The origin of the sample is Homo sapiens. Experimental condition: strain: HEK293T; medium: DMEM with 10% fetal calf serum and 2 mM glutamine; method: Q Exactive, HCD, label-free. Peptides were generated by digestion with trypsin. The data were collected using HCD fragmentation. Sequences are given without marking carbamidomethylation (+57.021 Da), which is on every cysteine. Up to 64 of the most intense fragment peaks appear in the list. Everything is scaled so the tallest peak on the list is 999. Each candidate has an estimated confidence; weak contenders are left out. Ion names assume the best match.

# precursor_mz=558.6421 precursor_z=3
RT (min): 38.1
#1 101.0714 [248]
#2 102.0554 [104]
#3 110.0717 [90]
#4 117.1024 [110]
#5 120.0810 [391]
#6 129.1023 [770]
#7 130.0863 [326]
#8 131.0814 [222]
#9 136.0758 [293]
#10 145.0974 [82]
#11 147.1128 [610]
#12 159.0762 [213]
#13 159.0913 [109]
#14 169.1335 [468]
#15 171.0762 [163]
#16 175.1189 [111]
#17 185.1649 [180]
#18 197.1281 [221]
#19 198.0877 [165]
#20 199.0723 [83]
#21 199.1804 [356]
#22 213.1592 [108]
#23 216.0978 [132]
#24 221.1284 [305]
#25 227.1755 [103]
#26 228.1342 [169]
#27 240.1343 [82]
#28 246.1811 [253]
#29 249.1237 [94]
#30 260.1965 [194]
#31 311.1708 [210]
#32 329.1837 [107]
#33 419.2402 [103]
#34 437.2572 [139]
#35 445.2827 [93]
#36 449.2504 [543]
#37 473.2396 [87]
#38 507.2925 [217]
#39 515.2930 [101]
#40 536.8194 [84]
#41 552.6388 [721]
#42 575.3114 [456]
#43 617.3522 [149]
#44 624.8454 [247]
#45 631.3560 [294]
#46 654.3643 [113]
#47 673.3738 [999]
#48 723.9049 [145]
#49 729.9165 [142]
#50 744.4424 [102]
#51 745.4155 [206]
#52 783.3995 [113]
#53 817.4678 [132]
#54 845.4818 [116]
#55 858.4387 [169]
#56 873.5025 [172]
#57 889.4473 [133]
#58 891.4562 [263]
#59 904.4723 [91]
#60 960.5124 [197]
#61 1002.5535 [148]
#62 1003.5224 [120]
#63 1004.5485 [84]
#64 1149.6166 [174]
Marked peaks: y1 at 147.1128, y2 at 246.1811, y5 at 617.3522, y6 at 745.4155, y7 at 873.5025, y7++ at 437.2572, y8 at 1002.5535, y9 at 1149.6166, y9++ at 575.3114, y10++ at 624.8454, y11++ at 673.3738, y11+++ at 449.2504, y12++ at 729.9165, b2 at 216.0978, b3 at 329.1837, y1-H2O at 129.1023, y1-NH3 at 130.0863, b2-H2O at 198.0877, b2-NH3 at 199.0723, b3-H2O at 311.1708, b5-H2O at 507.2925, b6-H2O at 654.3643, b7-H2O at 783.3995, a1 at 101.0714, prec-H2O+++ at 552.6388, internal PV-CO at 169.1335, internal IV-CO at 185.1649, internal PV at 197.1281, internal IV at 213.1592, internal PVFE at 473.2396, immonium E at 102.0554, immonium F at 120.0810
Call: QSLPVFEKQEEIVK (very high, 99%)
Formula: C76H124N18O24
Calculated mass: 1672.9036 Da
Error: +0.5 ppm
Bonds covered: 10 of 13